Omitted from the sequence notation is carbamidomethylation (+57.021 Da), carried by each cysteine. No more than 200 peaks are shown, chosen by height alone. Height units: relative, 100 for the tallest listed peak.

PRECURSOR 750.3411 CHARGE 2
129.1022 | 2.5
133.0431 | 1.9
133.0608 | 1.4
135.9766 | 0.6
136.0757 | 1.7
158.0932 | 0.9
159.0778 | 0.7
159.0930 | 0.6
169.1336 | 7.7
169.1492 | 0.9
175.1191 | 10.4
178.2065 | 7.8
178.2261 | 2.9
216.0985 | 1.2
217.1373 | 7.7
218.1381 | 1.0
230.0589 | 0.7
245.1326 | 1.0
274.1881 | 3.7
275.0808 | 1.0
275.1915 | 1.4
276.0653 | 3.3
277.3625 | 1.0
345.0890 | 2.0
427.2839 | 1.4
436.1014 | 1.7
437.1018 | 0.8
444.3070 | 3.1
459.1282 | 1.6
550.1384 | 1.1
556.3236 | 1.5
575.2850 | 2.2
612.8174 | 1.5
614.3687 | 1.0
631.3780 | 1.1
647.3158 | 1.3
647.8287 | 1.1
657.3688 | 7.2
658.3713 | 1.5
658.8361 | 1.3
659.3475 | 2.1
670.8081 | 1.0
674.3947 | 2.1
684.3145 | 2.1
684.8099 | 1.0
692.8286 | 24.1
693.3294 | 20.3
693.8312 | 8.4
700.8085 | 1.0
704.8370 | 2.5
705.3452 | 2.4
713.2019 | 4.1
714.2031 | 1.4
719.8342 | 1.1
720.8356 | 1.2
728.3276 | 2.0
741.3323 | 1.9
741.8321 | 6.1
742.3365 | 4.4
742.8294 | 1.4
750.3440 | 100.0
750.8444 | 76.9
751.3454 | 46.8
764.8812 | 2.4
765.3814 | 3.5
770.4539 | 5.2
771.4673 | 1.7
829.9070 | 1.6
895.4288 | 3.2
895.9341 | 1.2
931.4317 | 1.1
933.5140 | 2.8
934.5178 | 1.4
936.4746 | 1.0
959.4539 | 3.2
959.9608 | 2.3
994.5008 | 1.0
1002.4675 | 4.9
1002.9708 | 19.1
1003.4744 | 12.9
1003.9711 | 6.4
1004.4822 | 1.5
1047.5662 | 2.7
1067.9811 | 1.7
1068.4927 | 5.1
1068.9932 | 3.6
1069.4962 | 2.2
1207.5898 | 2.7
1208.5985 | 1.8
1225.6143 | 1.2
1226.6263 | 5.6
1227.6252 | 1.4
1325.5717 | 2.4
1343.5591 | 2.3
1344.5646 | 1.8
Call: DCCNYITELRR - 99%
Molecular formula: C60H98N20O21S2; Calculated monoisotopic mass: 1498.6657 Da; Error: +1.3 ppm; Bond coverage: 8 of 10; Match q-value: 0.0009
Interpreted peaks: {"133.04": "imm C(cam)", "136.08": "imm Y", "158.09": "y1-NH3", "175.12": "y1", "275.08": "internal CN", "276.07": "b2", "427.28": "y3-NH3", "436.10": "b3", "437.10": "b3 iso1", "444.31": "y3", "550.14": "b4", "556.32": "y4-NH3", "612.82": "y9(2+)", "657.37": "y5-NH3", "658.37": "y5-NH3 iso1", "674.39": "y5", "684.31": "y10-NH3(2+)", "684.81": "y10-NH3(2+) iso1", "692.83": "y10(2+)", "693.33": "y10(2+) iso1", "693.83": "y10(2+) iso2", "713.20": "b5", "714.20": "b5 iso1", "741.33": "prec-H2O(2+)", "741.83": "prec-NH3(2+)", "742.34": "prec-NH3(2+) iso1", "750.34": "prec(2+)", "750.84": "prec(2+) iso1", "751.35": "prec(2+) iso2", "770.45": "y6-NH3", "933.51": "y7-NH3", "934.52": "y7-NH3 iso1", "1047.57": "y8-NH3", "1207.59": "y9-NH3", "1208.60": "y9-NH3 iso1", "1325.57": "b10"}

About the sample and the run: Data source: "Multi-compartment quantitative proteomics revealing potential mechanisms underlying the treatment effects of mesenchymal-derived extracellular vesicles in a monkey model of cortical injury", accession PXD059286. The sample was prepared from Macaca mulatta. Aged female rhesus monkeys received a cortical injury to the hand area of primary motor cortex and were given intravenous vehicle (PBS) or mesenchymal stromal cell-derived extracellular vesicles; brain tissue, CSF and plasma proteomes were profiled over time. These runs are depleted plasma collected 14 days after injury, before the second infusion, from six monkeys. Recorded for this sample: material: depleted plasma; health: cortical injury of primary motor cortex; time: 14 days after injury (before second infusion). The protease here was trypsin. The mass spectrometer used was Orbitrap Fusion Lumos, with HCD as the fragmentation method.